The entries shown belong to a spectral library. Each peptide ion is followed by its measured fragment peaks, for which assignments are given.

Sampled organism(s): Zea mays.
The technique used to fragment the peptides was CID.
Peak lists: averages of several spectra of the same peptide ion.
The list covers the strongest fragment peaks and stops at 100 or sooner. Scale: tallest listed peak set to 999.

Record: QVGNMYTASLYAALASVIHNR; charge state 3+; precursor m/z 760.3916
337.144; 142
382.165; 237 (b4-NH3)
399.193; 114 (b4)
426.212; 176 (y3)
490.778; 72 (y9++)
513.203; 340 (b5-NH3)
524.241; 147
539.297; 330 (y4)
605.774; 115
607.825; 109 (y11++)
614.777; 134
631.245; 101
638.363; 217 (y5)
641.290; 136
650.295; 156
685.814; 92
707.881; 160 (y13++)
725.393; 692 (y6)
743.400; 182 (y14++)
743.901; 194 (y14++ isotope)
749.037; 91
754.376; 242 (parent-H2O+++)
777.317; 113 (b7-NH3)
793.924; 420 (y15++)
796.432; 999 (y7)
875.456; 304 (y16++)
909.513; 505 (y8)
934.395; 147 (b9-H2O)
940.972; 125 (y17++)
952.407; 88 (b9)
980.550; 390 (y9)
1026.506; 265 (y19++)
1030.453; 93
1047.479; 199 (b10-H2O)
1051.587; 381 (y10)
1065.491; 123 (b10)
1214.644; 195 (y11)
Confidence: secure

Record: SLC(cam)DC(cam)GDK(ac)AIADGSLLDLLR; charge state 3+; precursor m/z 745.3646
270.109; 175
286.128; 102
343.154; 200 (GDK(ac) internal)
361.151; 83 (b3)
376.142; 91
389.616; 145
392.168; 161
399.169; 103
399.191; 89
473.312; 84
474.263; 84
486.162; 103
489.680; 432 (b8++)
491.224; 84
504.192; 154
516.304; 559 (y4)
517.705; 103
525.189; 322 (b9++)
546.548; 87
550.813; 129
564.313; 94
571.275; 104
574.228; 114
579.286; 91
590.268; 114
593.832; 86
594.839; 107
600.223; 105
602.219; 107
608.134; 104
617.282; 462
618.211; 278 (b5-H2O)
619.850; 99 (y12-H2O++)
620.318; 109
625.286; 106
627.172; 184
629.383; 395 (y5)
630.393; 551
632.285; 121
633.872; 117
635.287; 86
636.198; 119 (b5)
647.237; 102
654.348; 89
679.300; 87
697.213; 84
697.370; 276
708.381; 484
718.786; 148
724.273; 119
733.303; 85
738.365; 86
739.365; 90 (parent-H2O+++)
742.469; 485 (y6)
743.487; 233
754.396; 251
758.400; 83
778.240; 158
782.422; 85
795.361; 98
799.483; 112
808.254; 310 (b7)
821.462; 182
825.276; 766
827.274; 152
827.424; 103
829.490; 252 (y7)
846.922; 120
849.271; 113
850.282; 138
851.257; 180
855.922; 216
857.513; 84
886.530; 885 (y8)
888.523; 112
899.459; 125
901.514; 83
914.501; 87
917.460; 293
922.514; 193
938.521; 110
954.334; 84
978.368; 148 (b8)
979.334; 132
983.535; 252 (y9-H2O)
1001.550; 905 (y9)
1023.559; 90
1031.405; 214 (b9-H2O)
1032.367; 309 (b9-NH3)
1049.391; 506 (b9)
1051.379; 217
1054.588; 106 (y10-H2O)
1055.593; 134 (y10-NH3)
1072.587; 999 (y10)
1075.573; 99
1094.605; 106
1146.561; 86
1185.671; 121 (y11)
1186.659; 140 (y11 isotope)
1209.618; 259
Confidence: secure